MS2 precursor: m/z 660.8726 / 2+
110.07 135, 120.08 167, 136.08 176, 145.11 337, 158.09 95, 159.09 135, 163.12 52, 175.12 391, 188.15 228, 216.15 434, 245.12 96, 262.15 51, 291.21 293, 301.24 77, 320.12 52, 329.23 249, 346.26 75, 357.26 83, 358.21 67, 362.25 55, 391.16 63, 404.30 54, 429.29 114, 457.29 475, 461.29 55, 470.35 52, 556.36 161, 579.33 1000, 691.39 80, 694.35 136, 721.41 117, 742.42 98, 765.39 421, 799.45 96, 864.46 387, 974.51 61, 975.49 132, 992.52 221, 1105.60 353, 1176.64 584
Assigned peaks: F immonium 120.08, cleaved tag 145.11, y1-NH3 158.09, y1 175.12, a1 188.15, b1 216.15, y2-NH3 245.12, y2 262.15, a2 301.24, DGF internal 320.12, b2 329.23, y3-NH3 358.21, ADGF internal 391.16, a3 429.29, b3 457.29, b4 556.36, y5 579.33, y6 694.35, b6 742.42, y7 765.39, b7 799.45, y8 864.46, y9-H2O 974.51, y9-NH3 975.49, y9 992.52, y10 1105.60
Assignment: [iTRAQ4plex]-ALQVADGFISR (prob. 0.99)
PTMs: an iTRAQ 4-plex tag on the N-terminus
Chemical formula: C56[13C]3H97N16[15N]O17
Monoisotopic mass: 1319.7319 Da
Mass error: -1.0 ppm
Intensity explained: 75%
Backbone bonds with an ion: 9 of 10
Precursor neutral mass: 1319.731 Da
Peptide ends: one end was not made by the enzyme
Order not shown by the fragments: F8-I9

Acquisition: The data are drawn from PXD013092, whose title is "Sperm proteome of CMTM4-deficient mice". The material is from Mus musculus. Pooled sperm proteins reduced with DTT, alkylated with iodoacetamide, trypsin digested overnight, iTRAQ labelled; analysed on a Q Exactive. The sample: material: sperm; itraq mix: Cmtm4 knockout and wild type. Digestion enzyme: trypsin. Spectra from Q Exactive.